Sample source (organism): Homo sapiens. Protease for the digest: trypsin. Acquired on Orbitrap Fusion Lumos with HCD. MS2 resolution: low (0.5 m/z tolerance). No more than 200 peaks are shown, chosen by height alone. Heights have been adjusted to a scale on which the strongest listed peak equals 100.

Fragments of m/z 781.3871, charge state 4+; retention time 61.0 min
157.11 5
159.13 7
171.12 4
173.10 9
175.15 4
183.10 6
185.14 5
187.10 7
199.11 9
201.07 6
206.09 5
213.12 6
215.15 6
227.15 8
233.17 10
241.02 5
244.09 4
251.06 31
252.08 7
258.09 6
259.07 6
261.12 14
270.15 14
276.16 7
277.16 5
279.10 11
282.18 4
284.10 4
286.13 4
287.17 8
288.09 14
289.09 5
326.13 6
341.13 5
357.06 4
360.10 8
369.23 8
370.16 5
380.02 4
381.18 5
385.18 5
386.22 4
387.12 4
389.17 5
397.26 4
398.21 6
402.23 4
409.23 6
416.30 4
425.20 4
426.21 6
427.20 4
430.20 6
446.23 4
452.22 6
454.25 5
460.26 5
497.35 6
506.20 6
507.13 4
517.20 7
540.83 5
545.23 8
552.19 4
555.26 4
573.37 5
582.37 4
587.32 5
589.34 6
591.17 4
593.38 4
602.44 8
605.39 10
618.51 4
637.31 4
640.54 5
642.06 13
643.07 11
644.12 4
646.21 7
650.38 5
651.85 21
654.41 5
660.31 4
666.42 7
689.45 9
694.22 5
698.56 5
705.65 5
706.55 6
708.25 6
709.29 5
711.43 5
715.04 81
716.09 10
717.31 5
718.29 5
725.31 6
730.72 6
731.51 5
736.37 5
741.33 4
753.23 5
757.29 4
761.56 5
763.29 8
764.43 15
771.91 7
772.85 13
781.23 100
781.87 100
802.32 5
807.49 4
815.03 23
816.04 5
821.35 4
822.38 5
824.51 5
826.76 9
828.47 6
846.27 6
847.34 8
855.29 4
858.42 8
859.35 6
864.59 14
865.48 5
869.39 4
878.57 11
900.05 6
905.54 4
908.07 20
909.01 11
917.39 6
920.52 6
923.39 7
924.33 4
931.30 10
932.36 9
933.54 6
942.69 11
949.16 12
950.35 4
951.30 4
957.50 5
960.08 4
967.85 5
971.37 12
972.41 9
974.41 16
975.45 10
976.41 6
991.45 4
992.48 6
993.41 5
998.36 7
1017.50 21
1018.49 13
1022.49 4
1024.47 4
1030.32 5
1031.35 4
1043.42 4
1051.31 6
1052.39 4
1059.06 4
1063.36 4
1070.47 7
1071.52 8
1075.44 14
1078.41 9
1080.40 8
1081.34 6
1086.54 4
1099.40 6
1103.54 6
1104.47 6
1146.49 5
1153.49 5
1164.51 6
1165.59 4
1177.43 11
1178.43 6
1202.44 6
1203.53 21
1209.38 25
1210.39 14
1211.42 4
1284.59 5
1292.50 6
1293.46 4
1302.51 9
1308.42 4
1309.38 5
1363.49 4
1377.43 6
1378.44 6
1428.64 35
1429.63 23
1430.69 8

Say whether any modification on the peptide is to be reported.
No.

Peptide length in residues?
27 residues in total.

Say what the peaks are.
ion	m/z
a2	251.06
b2-H2O	261.12
y2	276.16
b2	279.10
b3	426.21
b4	497.35
y4	506.20
y5	605.39
y11^2	666.42
y12^2	715.04
y13^2	764.43
y14^2	815.03
b7	822.38
y7	847.34
y15^2	864.59
y16^2	908.07
a8	923.39
b9	1080.40
b9+i	1081.34
y9	1103.54
b21^2	1203.53
b10	1209.38
b10+i	1210.39
y12	1428.64
y12+i	1429.63

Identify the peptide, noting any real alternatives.
MFFASHTEEEVSVTVPEVQKEIVTEEK (confidence 99%)

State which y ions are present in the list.
y2, y4, y5, y7, y9, y11, y12, y13, y14, y15 and y16.

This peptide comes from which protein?
Titin (TTN, Q8WZ42), residues 10174 to 10200.